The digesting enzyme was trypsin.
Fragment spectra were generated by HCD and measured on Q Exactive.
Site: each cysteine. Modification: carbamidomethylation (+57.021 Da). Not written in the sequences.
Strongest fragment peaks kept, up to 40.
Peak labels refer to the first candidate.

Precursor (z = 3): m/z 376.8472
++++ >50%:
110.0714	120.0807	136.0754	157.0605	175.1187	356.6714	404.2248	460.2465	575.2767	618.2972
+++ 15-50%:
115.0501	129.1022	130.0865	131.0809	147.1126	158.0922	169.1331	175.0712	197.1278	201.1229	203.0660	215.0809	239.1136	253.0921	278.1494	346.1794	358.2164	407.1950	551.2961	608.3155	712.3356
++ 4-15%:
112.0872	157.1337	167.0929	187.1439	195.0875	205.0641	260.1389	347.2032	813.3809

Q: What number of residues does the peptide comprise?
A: Residue count: 10.

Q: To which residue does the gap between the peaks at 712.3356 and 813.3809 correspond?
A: The peaks are 101.0453 apart, matching threonine (T) with residue mass 101.0477.

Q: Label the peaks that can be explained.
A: y1 175.1187; y5 575.2767; immonium H 110.0714; y6^2+ 356.6714; y4 460.2465; y6 712.3356; y7^2+ 407.1950; a2 175.0712; int(TH) 239.1136; b2 203.0660; y1-17 158.0922; int(HD) 253.0921; y7 813.3809; immonium R-17 112.0872

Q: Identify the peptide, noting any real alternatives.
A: SDLTHDGVER
Certainty: firm

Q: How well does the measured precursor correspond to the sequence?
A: The computed m/z is 376.8475; the error is therefore -0.8 ppm.

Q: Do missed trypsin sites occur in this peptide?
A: None were missed.